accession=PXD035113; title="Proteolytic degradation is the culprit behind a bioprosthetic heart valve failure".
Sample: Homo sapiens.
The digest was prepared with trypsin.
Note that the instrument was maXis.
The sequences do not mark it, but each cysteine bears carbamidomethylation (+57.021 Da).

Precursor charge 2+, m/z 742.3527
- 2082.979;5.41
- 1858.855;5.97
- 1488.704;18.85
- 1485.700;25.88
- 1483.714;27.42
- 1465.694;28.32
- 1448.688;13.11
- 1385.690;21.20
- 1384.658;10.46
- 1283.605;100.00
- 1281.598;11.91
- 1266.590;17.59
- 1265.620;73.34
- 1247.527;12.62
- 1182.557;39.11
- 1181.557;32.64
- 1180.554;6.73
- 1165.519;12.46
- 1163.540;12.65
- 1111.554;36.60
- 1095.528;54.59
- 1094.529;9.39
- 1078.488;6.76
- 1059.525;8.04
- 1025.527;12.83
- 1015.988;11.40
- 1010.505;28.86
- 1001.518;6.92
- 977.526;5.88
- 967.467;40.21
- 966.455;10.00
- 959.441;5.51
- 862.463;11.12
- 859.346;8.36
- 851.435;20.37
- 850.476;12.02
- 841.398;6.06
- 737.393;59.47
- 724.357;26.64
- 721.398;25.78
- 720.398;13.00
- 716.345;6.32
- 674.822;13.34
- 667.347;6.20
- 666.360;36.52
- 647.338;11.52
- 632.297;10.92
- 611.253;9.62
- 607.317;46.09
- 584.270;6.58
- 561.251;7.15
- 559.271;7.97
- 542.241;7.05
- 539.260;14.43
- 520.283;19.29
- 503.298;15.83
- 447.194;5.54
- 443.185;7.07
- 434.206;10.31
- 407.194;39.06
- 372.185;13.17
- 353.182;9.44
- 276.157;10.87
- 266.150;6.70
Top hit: GEWTCIAYSQLR
Confidence in the match: secure
Calculated monoisotopic mass: 1482.6925 Da
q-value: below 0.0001
Neutral mass: 1482.691 Da
Assigned peaks:
503.298 → y4
666.360 → y5
737.393 → y6
850.476 → y7
1010.505 → y8
1111.554 → y9
1094.529 → y9-NH3
Likely co-fragmented peptide: VTTSQDMLSIMEK (2+), giving y2 276.157, y3 407.194, y4 520.283, y6 720.398, y7 851.435, y8 966.455, y10 1181.557